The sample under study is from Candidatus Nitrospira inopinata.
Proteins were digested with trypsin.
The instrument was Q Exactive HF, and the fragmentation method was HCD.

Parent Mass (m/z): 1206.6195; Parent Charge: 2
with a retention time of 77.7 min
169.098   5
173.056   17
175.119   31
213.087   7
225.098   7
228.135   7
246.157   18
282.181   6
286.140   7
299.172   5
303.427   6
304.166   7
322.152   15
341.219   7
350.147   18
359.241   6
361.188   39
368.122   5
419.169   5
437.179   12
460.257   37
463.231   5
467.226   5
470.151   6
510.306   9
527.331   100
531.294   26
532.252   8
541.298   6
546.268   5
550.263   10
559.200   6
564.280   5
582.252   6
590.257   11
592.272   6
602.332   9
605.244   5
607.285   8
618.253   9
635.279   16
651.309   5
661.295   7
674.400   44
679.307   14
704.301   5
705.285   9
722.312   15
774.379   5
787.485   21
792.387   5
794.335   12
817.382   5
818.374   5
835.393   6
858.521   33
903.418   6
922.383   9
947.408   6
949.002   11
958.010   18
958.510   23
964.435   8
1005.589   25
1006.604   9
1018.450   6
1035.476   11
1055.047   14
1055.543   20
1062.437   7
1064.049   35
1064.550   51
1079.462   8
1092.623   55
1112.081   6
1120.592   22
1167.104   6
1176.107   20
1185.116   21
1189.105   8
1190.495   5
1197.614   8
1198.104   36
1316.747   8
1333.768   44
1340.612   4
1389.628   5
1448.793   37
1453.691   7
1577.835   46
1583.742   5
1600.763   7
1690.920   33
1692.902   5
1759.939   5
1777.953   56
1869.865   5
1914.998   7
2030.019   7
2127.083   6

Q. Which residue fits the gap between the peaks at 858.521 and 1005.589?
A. The gap is 147.068, which matches phenylalanine (F), residue mass 147.068.

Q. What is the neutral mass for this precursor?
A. 2411.224 Da [(m/z − 1.00728) × 2].

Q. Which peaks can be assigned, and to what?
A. y1 +R (175.119), y2 +A (246.157), y3 +I (359.241), y5 +PA (527.331), y6 +F (674.400), y7 +L (787.485), y8 +A (858.521), y9 +F (1005.589), y10 +S (1092.623), y12 +QL (1333.768), y13 +D (1448.793), y14 +E (1577.835), y15 +L (1690.920), y16 +S (1777.953), y17 +H (1914.998), y17(2+) (958.010), y19 +PD (2127.083), y19(2+) (1064.049), y20(2+) +L (1120.592), b1 +[Carbamyl]-E (173.056), b2 +L (286.140), b5 +PDH (635.279), b6 +S (722.312), b7 +L (835.393), b8 +E (964.435), b9 +D (1079.462), y5-NH3 (510.306), y12-NH3 (1316.747), y16-H2O (1759.939), y17-H2O(2+) (949.002), y19-H2O(2+) (1055.047), y19-NH3(2+) (1055.543), y20-NH3(2+) (1112.081), b6-H2O (704.301), b7-H2O (817.382), b10-NH3 (1190.495), b12-H2O (1389.628), a5 (607.285), p-H2O(2+) (1197.614), p-NH3(2+) (1198.104), internal-PA (169.098), internal-PD (213.087), internal-HS (225.098), internal-PAI (282.181), internal-PDH (350.147), internal-PDHS (437.179), internal-LPDH (463.231), internal-HSLE (467.226), internal-PDHSL (550.263), internal-PDHSLE (679.307), y17(2+) isotope (958.510), y19(2+) isotope (1064.550)

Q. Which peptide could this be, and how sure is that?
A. [Carbamyl]-ELPDHSLEDQLSFALFPAIAR
Certainty: high

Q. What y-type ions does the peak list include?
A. y1, y2, y3, y5, y6, y7, y8, y9, y10, y12, y13, y14, y15, y16, y17, y19 and y20.